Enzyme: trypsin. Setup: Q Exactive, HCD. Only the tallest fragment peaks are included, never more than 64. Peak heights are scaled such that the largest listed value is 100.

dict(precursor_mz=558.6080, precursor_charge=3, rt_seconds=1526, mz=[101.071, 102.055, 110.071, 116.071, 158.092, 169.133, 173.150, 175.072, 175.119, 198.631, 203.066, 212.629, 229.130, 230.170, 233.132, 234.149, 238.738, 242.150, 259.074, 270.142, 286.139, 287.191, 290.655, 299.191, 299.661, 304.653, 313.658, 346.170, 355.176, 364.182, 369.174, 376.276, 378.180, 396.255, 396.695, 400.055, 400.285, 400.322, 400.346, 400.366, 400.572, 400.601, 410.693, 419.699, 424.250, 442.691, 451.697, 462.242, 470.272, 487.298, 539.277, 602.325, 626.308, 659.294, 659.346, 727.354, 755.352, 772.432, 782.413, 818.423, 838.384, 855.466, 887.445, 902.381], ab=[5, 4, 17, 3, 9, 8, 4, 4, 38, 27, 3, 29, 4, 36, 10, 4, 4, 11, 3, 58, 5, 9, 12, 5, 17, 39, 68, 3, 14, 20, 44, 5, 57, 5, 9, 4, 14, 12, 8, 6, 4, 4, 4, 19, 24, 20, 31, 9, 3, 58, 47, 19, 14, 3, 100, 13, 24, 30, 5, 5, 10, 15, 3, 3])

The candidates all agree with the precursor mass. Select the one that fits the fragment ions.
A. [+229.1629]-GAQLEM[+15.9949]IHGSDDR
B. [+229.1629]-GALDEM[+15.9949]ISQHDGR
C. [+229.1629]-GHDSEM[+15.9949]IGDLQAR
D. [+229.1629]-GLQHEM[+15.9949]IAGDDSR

[+229.1629]-GHDSEM[+15.9949]IGDLQAR, candidate C.

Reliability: very high, 99%
Labelled peaks: y1 at 175.12 | y4 at 487.30 | y5 at 602.33 | y6 at 659.35 | y7 at 772.43 | b1 at 287.19 | b2 at 424.25 | b2²⁺ at 212.63 | b3 at 539.28 | b3²⁺ at 270.14 | b4 at 626.31 | b4²⁺ at 313.66 | b5 at 755.35 | b5²⁺ at 378.18 | b6 at 902.38 | b6²⁺ at 451.70 | y1-NH3 at 158.09 | y2-NH3 at 229.13 | y4-NH3 at 470.27 | y8-CH4SO at 855.47 | b4-H2O²⁺ at 304.65 | b5-H2O²⁺ at 369.17 | b6-CH4SO at 838.38 | b6-H2O²⁺ at 442.69 | a2 at 396.26 | a5 at 727.35 | DS-CO internal at 175.07 | DS internal at 203.07 | LQ internal at 242.15 | IGD internal at 286.14 | imm. Q at 101.07 | imm. E at 102.06 | imm. H at 110.07 | tag ion at 230.17